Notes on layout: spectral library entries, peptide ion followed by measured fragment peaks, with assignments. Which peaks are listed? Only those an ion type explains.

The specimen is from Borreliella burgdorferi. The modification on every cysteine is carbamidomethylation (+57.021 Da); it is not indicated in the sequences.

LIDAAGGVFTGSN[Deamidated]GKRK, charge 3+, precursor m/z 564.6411
129.103 100 y1-H2O
130.087 18 y1-NH3
147.113 36 y1
187.072 16 internal DA
199.181 94 a2
227.176 19 b2
285.157 21 internal AGGV
342.204 20 b3
488.332 34 y4
603.359 13 y5
604.825 21 y12^2
640.344 20 y13^2
675.863 14 y14^2
690.392 12 y6
733.376 59 y15^2
747.413 37 y7
848.461 47 y8
995.529 70 y9
1208.640 20 y12
Confidence: 0.99

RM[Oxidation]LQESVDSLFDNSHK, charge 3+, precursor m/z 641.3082
110.071 10 H immonium
120.081 22 F immonium
129.102 28 y1-H2O
147.113 9 y1
266.161 9 y2-H2O
273.147 11 b4^2
284.172 18 y2
302.135 10 internal SVD
371.204 10 y3
372.179 17 b6-H2O^2
374.176 14 y6^2
381.185 9 b6^2
417.229 17 b3
481.289 10 b4-CH4SO
485.247 25 y4
545.287 36 b4
600.274 36 y5
610.331 12 b5-CH4SO
674.330 43 b5
697.364 18 b6-CH4SO
729.332 10 y6-H2O
743.351 41 b6-H2O
747.343 100 y6
761.361 52 b6
832.436 10 a7
860.429 45 b7
911.458 20 b8-CH4SO
947.459 32 y8
975.455 22 b8
998.492 15 b9-CH4SO
1044.476 41 b9-H2O
1062.486 89 b9
Confidence: 0.99

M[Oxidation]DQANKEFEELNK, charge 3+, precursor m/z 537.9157
102.055 24 E immonium
120.081 50 F immonium
129.102 100 y1-H2O
130.086 23 y1-NH3
147.113 37 y1
199.071 15 b2-CH4SO
243.145 14 y2-H2O
244.129 20 y2-NH3
249.124 11 internal EF-CO
259.093 14 internal EE
261.156 60 y2
263.070 23 b2
277.119 17 internal EF
327.131 18 b3-CH4SO
374.240 34 y3
391.129 21 b3
406.162 19 internal EFE
485.273 14 y4-H2O
503.283 46 y4
516.584 30 precursor-CH4SO^3
518.770 12 y8^2
575.792 14 y9^2
611.310 25 y10^2
614.315 16 y5-H2O
632.326 63 y5
666.334 16 y11-H2O^2
666.828 26 y11-NH3^2
732.853 21 y12^2
779.395 95 y6
833.349 14 b7
890.426 19 y7-H2O
908.437 55 y7
1036.531 14 y8
Confidence: 0.99

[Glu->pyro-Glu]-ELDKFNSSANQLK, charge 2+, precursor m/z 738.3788
101.071 7 Q immonium
129.102 100 y1-H2O
130.086 14 y1-NH3
147.113 34 y1
197.129 10 a2
243.109 8 internal NQ
244.129 29 internal DK
260.197 23 y2
371.230 13 y3-NH3
388.256 8 y3
450.236 8 b4-H2O
468.246 13 b4
502.300 15 y4
568.808 13 y10^2
573.337 12 y5
587.320 19 a5
597.305 37 b5-H2O
608.786 9 b11^2
615.315 46 b5
660.369 23 y6
712.334 7 b6-NH3
729.363 23 b6
747.401 40 y7
816.391 8 b7
844.419 15 y8-NH3
861.444 76 y8
956.448 8 b9-H2O
957.437 8 b9-NH3
974.460 13 b9
991.487 12 y9-NH3
1008.513 70 y9
1071.477 7 b10-NH3
1088.503 20 b10
1199.538 11 b11-NH3
1216.561 17 b11
Confidence: 0.99

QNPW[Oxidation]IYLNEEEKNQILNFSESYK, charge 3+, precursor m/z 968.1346
120.081 46 F immonium
129.102 89 y1-H2O
136.076 58 Y immonium
147.113 35 y1
200.140 40 internal LN-CO
225.098 44 b2-H2O
226.082 56 b2-NH3
228.135 28 internal LN
230.150 47 internal EK-CO
243.109 72 b2
258.145 35 internal EK
272.139 26 internal PW[Oxidation]-CO
300.135 100 internal PW[Oxidation]
397.209 36 y3
413.218 35 internal PW[Oxidation]I
613.284 38 y5
760.352 34 y6
874.395 60 y7
987.479 94 y8
1100.562 52 y9
1124.545 29 y18^2
1228.619 37 y10
1342.662 43 y11
1470.762 27 y12
Confidence: 0.99